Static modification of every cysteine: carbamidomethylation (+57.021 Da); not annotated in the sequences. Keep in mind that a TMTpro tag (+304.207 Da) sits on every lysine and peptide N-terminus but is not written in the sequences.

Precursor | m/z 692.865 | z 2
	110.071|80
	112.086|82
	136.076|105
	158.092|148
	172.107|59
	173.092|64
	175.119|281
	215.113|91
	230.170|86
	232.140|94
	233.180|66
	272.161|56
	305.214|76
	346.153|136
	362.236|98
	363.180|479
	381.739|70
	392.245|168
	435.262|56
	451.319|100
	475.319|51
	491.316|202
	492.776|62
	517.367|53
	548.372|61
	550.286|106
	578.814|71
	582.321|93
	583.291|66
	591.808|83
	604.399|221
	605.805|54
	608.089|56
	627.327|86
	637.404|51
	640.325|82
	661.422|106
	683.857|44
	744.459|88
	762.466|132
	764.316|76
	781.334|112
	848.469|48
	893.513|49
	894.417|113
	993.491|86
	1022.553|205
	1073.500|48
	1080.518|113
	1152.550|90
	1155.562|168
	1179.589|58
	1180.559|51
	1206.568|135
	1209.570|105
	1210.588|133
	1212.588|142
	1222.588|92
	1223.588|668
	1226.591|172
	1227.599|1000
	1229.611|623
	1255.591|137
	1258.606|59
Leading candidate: SVLGTMEMGR - 99%
PTMs: only the fixed ones
Theoretical neutral mass: 1383.7175 Da
Intensity explained: 35%
Bond coverage: 9 of 9
Peptide ends: one end was not made by the enzyme
Order not fixed by the main ion series: none
Peak assignments:
	110.071|80 n/a
	112.086|82 immonium R-NH3
	136.076|105 n/a
	158.092|148 y(1)-NH3+
	172.107|59 n/a
	173.092|64 n/a
	175.119|281 y(1)+
	215.113|91 y(2)-NH3+
	230.170|86 n/a
	232.140|94 y(2)+
	233.180|66 n/a
	272.161|56 int LGT
	305.214|76 whole tag
	346.153|136 y(3)-NH3+
	362.236|98 n/a
	363.180|479 y(3)+
	381.739|70 n/a
	392.245|168 b(1)+
	435.262|56 n/a
	451.319|100 n/a
	475.319|51 n/a
	491.316|202 b(2)+
	492.776|62 n/a
	517.367|53 n/a
	548.372|61 n/a
	550.286|106 n/a
	578.814|71 n/a
	582.321|93 n/a
	583.291|66 n/a
	591.808|83 n/a
	604.399|221 b(3)+
	605.805|54 n/a
	608.089|56 n/a
	627.327|86 n/a
	637.404|51 n/a
	640.325|82 n/a
	661.422|106 b(4)+
	683.857|44 parent-H2O++
	744.459|88 b(5)-H2O+
	762.466|132 b(5)+
	764.316|76 y(7)-NH3+
	781.334|112 y(7)+
	848.469|48 n/a
	893.513|49 b(6)+
	894.417|113 y(8)+
	993.491|86 y(9)+
	1022.553|205 b(7)+
	1073.500|48 n/a
	1080.518|113 n/a
	1152.550|90 n/a
	1155.562|168 n/a
	1179.589|58 n/a
	1180.559|51 n/a
	1206.568|135 n/a
	1209.570|105 n/a
	1210.588|133 n/a
	1212.588|142 n/a
	1222.588|92 n/a
	1223.588|668 n/a
	1226.591|172 n/a
	1227.599|1000 n/a
	1229.611|623 n/a
	1255.591|137 n/a
	1258.606|59 n/a

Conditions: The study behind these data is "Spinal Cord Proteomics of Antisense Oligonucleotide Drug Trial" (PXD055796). The biological material was derived from Homo sapiens. Sample conditions: run type: fraction series; material: spinal cord tissue; extract: high-pH reversed-phase peptide fraction; fraction: 87. The protease used was trypsin. For these measurements the instrument was Orbitrap Astral and fragmentation was done by HCD.